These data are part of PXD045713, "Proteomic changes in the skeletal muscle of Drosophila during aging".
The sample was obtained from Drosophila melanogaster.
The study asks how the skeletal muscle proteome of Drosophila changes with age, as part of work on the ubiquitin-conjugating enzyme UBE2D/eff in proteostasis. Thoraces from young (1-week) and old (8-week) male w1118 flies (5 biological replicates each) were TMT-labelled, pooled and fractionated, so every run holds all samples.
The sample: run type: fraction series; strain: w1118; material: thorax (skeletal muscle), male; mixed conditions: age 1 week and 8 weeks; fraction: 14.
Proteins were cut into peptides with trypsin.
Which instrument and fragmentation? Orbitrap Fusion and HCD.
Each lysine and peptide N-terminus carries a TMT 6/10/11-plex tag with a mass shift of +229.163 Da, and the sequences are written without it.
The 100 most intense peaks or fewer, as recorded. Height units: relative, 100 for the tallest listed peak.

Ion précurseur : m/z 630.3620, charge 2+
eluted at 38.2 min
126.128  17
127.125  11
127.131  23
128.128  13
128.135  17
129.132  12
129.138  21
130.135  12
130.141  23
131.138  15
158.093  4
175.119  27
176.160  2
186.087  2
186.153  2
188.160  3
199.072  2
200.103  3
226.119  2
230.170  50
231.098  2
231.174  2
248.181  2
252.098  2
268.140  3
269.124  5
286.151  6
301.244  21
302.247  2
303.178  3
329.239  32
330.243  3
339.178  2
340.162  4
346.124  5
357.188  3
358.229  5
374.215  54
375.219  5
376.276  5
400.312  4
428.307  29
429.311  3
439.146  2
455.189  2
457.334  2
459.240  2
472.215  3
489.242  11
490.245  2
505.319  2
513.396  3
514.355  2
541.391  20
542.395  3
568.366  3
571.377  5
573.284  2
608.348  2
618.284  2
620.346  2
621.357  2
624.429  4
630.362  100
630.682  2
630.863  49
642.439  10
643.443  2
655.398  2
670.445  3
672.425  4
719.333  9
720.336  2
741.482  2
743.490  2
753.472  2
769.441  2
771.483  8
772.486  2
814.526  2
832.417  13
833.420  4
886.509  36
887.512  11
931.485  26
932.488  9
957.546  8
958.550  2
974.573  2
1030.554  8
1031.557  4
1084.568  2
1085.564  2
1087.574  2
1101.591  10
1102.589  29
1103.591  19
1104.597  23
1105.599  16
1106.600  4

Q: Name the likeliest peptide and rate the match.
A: VVITEDAQR [99%]

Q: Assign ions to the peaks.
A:
126.128 reporter
127.125 reporter
127.131 reporter
128.128 reporter
128.135 reporter
129.132 reporter
129.138 reporter
130.135 reporter
130.141 reporter
131.138 reporter
158.093 y1-NH3
175.119 y1
200.103 int(AQ)
230.170 cleaved tag
231.098 int(TE)
231.174 cleaved tag M+1
286.151 y2-NH3
301.244 a1
302.247 a1 M+1
303.178 y2
329.239 b1
330.243 b1 M+1
346.124 int(TED)
357.188 y3-NH3
374.215 y3
375.219 y3 M+1
400.312 a2
428.307 b2
429.311 b2 M+1
472.215 y4-NH3
489.242 y4
490.245 y4 M+1
513.396 a3
541.391 b3
542.395 b3 M+1
618.284 y5
621.357 parent-H2O++
624.429 b4-H2O
630.362 parent++
630.863 parent++ M+1
642.439 b4
643.443 b4 M+1
719.333 y6
720.336 y6 M+1
743.490 a5
753.472 b5-H2O
771.483 b5
772.486 b5 M+1
832.417 y7
833.420 y7 M+1
886.509 b6
887.512 b6 M+1
931.485 y8
932.488 y8 M+1
957.546 b7
958.550 b7 M+1